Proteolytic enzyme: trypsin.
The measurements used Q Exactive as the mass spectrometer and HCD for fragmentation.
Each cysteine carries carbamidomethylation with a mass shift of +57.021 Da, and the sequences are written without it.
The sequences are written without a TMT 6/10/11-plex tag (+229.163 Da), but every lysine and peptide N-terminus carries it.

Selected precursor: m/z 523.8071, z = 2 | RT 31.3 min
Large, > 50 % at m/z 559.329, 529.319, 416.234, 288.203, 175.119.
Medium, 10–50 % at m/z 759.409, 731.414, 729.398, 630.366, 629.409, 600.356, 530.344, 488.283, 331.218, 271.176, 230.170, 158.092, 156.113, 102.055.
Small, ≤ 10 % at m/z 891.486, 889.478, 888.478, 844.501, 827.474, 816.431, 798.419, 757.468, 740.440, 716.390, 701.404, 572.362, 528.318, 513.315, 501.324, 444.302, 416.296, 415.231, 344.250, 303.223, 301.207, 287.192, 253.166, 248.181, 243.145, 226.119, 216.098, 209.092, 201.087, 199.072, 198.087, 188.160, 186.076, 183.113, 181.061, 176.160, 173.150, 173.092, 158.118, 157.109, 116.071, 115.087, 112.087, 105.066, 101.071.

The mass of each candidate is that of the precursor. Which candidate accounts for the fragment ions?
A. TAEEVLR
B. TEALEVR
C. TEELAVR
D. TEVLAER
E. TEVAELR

Answer: E

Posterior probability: 85%
Assignments: y1 +R at 175.119, y2 +L at 288.203, y4 +AE at 488.283, y6 +EV at 716.390, b1 +T at 331.218, b3 +EV at 559.329, b4 +A at 630.366, b5 +E at 759.409, y1-H2O at 157.109, y1-NH3 at 158.092, y2-NH3 at 271.176, a1 at 303.223, a5 at 731.414, int(AE-CO) at 173.092, int(AE) at 201.087, Imm-E at 102.055, Imm-R-NH3 at 112.087, intact tag at 230.170